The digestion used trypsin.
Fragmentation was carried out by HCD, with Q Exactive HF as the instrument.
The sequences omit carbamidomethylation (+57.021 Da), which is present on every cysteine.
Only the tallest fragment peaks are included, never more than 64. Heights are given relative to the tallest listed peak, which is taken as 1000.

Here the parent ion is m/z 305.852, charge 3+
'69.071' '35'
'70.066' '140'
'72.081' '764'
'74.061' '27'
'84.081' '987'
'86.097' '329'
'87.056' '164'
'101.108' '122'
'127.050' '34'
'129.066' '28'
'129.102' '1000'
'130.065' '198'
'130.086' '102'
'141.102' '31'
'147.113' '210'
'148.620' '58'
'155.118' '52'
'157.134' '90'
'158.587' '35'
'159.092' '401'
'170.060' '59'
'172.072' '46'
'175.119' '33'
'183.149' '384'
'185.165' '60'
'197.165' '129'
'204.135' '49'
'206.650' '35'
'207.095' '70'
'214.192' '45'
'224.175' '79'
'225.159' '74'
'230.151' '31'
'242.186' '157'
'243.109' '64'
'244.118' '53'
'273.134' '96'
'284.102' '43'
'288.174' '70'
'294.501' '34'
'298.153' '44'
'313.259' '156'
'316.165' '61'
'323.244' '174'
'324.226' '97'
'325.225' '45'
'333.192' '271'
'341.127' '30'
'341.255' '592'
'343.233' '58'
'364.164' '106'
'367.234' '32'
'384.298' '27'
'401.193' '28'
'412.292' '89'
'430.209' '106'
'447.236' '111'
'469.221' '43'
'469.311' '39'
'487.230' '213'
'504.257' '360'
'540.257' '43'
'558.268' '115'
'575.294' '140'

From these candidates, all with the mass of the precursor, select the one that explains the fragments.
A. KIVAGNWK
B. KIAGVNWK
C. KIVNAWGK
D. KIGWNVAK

Option A: KIVAGNWK. Series b and y, matched ions: 11 for A, 6 for B, 6 for C and 3 for D.

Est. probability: 99%
Labelled peaks: 147.113 -> y1 | 74.061 -> y1(2+) | 333.192 -> y2 | 447.236 -> y3 | 504.257 -> y4 | 575.294 -> y5 | 242.186 -> b2 | 341.255 -> b3 | 412.292 -> b4 | 206.650 -> b4(2+) | 469.311 -> b5 | 129.102 -> y1-H2O | 130.086 -> y1-NH3 | 316.165 -> y2-NH3 | 158.587 -> y2-NH3(2+) | 430.209 -> y3-NH3 | 487.230 -> y4-NH3 | 244.118 -> y4-NH3(2+) | 558.268 -> y5-NH3 | 224.175 -> b2-H2O | 225.159 -> b2-NH3 | 323.244 -> b3-H2O | 324.226 -> b3-NH3 | 101.108 -> a1 | 214.192 -> a2 | 313.259 -> a3 | 384.298 -> a4 | 129.066 -> internal AG | 172.072 -> internal GN | 243.109 -> internal AGN | 72.081 -> immonium V | 84.081 -> immonium K-NH3 | 86.097 -> immonium L/I | 87.056 -> immonium N | 159.092 -> immonium W